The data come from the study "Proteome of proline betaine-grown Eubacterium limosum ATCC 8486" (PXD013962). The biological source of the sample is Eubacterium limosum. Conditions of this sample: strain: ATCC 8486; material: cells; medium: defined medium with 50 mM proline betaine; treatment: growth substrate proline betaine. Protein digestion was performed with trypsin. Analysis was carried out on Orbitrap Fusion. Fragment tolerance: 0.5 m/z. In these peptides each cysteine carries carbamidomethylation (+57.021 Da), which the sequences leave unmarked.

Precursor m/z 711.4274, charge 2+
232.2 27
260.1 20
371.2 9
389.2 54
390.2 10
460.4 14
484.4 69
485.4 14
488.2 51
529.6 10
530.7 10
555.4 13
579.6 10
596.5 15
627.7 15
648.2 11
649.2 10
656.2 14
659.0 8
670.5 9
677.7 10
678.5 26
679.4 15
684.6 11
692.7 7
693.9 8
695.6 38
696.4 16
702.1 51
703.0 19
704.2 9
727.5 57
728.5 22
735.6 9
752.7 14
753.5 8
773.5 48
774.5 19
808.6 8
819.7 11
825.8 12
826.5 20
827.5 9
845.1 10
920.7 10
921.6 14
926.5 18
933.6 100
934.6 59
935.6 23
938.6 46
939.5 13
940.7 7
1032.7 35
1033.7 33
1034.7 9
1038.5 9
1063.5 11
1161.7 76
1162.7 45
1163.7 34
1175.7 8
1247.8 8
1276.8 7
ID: GNVLVLVGDAPLVR
Probability: 99%
PTMs: none
Formula: C64H112N18O18
Calculated mass: 1420.8402 Da
Error: +0.0 ppm
Cleavages seen: 7 of 13
Organism: Eubacterium limosum
Order taken from the database: G1-L4, V5-L6, P11-V13
Interpreted peaks: 484.4 (y4), 485.4 (y4 iso1), 555.4 (y5), 596.5 (b6), 670.5 (y6), 678.5 (b7-NH3), 679.4 (b7-NH3 iso1), 695.6 (b7), 696.4 (b7 iso1), 702.1 (p-H2O(2+)), 727.5 (y7), 728.5 (y7 iso1), 735.6 (b8-NH3), 826.5 (y8), 827.5 (y8 iso1), 921.6 (b10-NH3 or y9-H2O), 938.6 (b10), 939.5 (b10 iso1), 1038.5 (y10), 1247.8 (b13)